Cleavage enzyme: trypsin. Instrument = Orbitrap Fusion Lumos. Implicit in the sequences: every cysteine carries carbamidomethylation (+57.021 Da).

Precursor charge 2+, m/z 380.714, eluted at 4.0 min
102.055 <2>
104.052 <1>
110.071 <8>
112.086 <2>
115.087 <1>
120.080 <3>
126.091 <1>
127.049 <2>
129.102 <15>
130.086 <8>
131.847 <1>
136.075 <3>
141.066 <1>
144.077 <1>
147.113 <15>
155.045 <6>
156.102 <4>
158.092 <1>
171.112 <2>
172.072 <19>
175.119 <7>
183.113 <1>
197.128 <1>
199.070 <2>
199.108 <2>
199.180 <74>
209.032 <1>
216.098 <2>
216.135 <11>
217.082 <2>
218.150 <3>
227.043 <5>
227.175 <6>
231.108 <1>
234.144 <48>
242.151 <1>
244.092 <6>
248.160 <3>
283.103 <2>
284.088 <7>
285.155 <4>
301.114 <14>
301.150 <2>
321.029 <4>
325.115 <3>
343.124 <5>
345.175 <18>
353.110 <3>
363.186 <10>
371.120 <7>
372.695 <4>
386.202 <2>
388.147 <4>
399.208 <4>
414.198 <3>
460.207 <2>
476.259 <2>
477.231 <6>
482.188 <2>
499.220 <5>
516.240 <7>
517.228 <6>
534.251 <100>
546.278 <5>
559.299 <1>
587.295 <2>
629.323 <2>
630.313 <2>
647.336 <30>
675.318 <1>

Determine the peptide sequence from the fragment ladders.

Precursor m/z = 380.714, charge = 2+, neutral mass = 759.413 Da.

Start at 19.018 (water plus a proton) and follow the y series from the C-terminus:
y1 147.113: +128.095 = K
y2 234.144: +87.031 = S
y3 363.186: +129.042 = E
y4 477.231: +114.045 = N
y5 534.251: +57.020 = G
y6 647.336: +113.085 = L/I
MH+ exceeds the last y ion by 113.08, corresponding to L/I

Matched to LIGNESK, 759.413 Da calc. These steps cannot tell L from I.

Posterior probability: 0.99
Ion assignments:
147.113: y1
234.144: y2
363.186: y3
477.231: y4
534.251: y5
647.336: y6
227.175: b2
129.102: y1-H2O
130.086: y1-NH3
216.135: y2-H2O
345.175: y3-H2O
460.207: y4-NH3
516.240: y5-H2O
517.228: y5-NH3
629.323: y6-H2O
630.313: y6-NH3
199.180: a2
144.077: int(GN-CO)
171.112: int(IG)
172.072: int(GN)
199.070: int(ES-H2O)
216.098: int(NE-CO)
217.082: int(ES)
244.092: int(NE)
283.103: int(GNE-H2O)
285.155: int(IGN)
301.114: int(GNE)
388.147: int(GNES)
414.198: int(IGNE)
102.055: immonium E